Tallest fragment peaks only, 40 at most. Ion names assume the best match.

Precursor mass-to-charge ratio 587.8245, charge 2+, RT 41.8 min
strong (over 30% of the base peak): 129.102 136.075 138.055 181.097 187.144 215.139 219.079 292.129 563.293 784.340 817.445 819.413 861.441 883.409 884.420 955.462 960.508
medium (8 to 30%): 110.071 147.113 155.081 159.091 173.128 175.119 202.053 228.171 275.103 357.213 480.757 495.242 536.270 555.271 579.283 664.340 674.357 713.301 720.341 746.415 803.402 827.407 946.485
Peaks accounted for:
y1 +K	147.113
y7	746.415
y8 +D	861.441
y9 +V	960.508
y9++	480.757
b2 +TL	215.139
y1-H2O	129.102
a2	187.144
Proposed peptide: TLVDTAGRVDK
How sure: good
Calculated mass: 1173.6354 Da
Error: -0.8 ppm
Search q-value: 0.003
Observed mass: 1173.634 Da
Peptide ends: one end was not made by the enzyme
Order taken from the database: T1-L2, T5-D10

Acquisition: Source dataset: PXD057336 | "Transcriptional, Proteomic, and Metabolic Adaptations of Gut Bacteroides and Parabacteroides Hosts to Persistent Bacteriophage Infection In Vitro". Digested with trypsin. Spectra from Orbitrap Exploris 480, fragmentation method HCD.